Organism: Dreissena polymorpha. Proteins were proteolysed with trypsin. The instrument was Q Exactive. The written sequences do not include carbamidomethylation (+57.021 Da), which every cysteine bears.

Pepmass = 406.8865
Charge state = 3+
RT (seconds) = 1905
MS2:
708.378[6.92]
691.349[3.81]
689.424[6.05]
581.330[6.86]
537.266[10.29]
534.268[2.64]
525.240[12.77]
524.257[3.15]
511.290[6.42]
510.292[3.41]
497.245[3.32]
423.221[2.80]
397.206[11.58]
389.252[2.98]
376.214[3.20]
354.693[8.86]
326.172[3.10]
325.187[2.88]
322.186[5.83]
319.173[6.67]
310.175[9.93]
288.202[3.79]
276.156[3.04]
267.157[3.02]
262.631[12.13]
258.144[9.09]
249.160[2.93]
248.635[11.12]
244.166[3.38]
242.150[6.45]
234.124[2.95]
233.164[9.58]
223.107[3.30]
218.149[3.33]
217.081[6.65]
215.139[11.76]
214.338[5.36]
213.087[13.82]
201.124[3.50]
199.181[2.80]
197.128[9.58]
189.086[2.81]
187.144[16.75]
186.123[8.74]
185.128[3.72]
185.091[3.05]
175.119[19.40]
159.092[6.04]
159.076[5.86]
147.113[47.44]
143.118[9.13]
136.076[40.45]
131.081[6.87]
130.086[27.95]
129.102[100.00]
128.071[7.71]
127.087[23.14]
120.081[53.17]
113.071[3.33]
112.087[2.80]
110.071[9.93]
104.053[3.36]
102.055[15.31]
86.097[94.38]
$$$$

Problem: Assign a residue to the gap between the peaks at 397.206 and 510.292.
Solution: Spacing 113.086 -> leucine or isoleucine (L/I), residue mass 113.084.

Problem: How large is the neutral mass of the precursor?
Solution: By the relation M = (m/z − 1.00728) × 3, M is 1217.638 Da.

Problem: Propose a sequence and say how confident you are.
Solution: [-17.0265]-QRQEIALSYK
Assignment confidence: confident

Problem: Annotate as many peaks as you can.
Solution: 86.097: Imm-L/I; 102.055: Imm-E; 112.087: Imm-R-NH3; 129.102: y1-H2O+; 130.086: y1-NH3+; 136.076: Imm-Y; 147.113: y1+; 310.175: y2+; 397.206: y3+; 497.245: a4+; 510.292: y4+; 525.240: b4+; 581.330: y5+; 691.349: b6-H2O+

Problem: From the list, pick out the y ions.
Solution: y1, y2, y3, y4 and y5.

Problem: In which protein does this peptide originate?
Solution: Annexin (DPMN_098065, A0A9D4R6A9), residues 58 to 67 (not unique: other genes encoding it, 1).

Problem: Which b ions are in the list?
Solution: b4.